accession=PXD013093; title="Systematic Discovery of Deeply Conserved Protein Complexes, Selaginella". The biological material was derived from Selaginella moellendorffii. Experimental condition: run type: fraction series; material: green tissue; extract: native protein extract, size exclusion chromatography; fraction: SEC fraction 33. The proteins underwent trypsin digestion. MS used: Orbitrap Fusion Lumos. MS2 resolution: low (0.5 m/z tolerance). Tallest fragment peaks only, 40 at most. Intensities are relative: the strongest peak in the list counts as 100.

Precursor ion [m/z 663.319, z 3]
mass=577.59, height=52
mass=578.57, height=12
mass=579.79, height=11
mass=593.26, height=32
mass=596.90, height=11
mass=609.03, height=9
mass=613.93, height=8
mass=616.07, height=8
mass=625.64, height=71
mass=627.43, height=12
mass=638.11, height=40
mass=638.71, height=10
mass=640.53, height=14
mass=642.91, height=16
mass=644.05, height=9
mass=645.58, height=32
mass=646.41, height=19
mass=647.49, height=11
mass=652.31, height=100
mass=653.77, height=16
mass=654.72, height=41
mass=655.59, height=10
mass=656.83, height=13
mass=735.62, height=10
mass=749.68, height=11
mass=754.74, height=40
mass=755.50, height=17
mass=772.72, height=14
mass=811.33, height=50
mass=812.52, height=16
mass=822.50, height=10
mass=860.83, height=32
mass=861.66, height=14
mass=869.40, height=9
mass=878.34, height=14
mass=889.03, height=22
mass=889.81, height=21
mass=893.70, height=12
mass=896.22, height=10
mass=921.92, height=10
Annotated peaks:
- 593.26: y14+++
- 616.07: y9++
- 625.64: y15+++
- 754.74: y11++
- 811.33: y12++
- 860.83: y13++
- 889.03: y14++
Peptide: NPGVLYNHDNEFLHYR [90%]
Molecular formula: C90H126N26O26; Theoretical neutral mass: 1986.9337 Da; Bonds covered: 6 of 15; Protein match: VDE lipocalin domain-containing protein (SELMODRAFT_182267, D8SSC3); Measured neutral mass: 1986.935 Da; Order not shown by the fragments: Y6-N7, H8-R16